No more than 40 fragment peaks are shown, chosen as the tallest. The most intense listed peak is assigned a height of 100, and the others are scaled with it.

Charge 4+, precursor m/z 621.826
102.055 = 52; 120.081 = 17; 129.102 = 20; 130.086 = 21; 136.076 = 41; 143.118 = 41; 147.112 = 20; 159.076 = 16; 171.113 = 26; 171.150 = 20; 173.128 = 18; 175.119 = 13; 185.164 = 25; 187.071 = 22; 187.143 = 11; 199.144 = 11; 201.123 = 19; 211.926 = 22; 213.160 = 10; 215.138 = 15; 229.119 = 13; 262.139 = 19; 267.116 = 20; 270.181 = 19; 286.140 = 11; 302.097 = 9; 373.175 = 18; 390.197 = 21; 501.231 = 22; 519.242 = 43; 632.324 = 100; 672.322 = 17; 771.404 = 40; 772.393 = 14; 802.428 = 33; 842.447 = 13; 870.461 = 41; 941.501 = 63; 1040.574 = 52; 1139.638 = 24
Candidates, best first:
1. AIDRSEVVAVVLDGEEGIIEQDK (prob. 0.99)
Molecular formula: C106H178N28O40
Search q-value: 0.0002
Source protein: GTPase Der (der, P50743)
Observed mass: 2483.275 Da
Stretches of unproven order: A1-E6, L12-E16, G17-I18
Interpreted peaks:
102.055 = 52 immonium E; 120.081 = 17 ?; 129.102 = 20 y(1)-H2O; 130.086 = 21 y(1)-NH3; 136.076 = 41 ?; 143.118 = 41 internal-VA-CO; 147.112 = 20 y(1); 159.076 = 16 internal-GE-CO; 171.113 = 26 internal-VA; 171.150 = 20 internal-VV-CO; 173.128 = 18 ?; 175.119 = 13 ?; 185.164 = 25 internal-VL-CO; 187.071 = 22 internal-GE; 187.143 = 11 ?; 199.144 = 11 internal-VV; 201.123 = 19 internal-ID-CO; 211.926 = 22 ?; 213.160 = 10 internal-VL; 215.138 = 15 ?; 229.119 = 13 internal-ID; 262.139 = 19 y(2); 267.116 = 20 ?; 270.181 = 19 internal-VVA; 286.140 = 11 internal-LDG; 302.097 = 9 internal-DGE; 373.175 = 18 y(3)-NH3; 390.197 = 21 y(3); 501.231 = 22 y(4)-H2O; 519.242 = 43 y(4); 632.324 = 100 y(5); 672.322 = 17 b(6); 771.404 = 40 b(7); 772.393 = 14 y(14)++; 802.428 = 33 y(7); 842.447 = 13 ?; 870.461 = 41 b(8); 941.501 = 63 b(9); 1040.574 = 52 b(10); 1139.638 = 24 b(11)

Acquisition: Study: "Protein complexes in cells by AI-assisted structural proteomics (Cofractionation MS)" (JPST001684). Sample source (organism): Bacillus subtilis subsp. subtilis str. 168. Sample details: strain: 168. Protease for the digest: trypsin. Acquired on Q Exactive.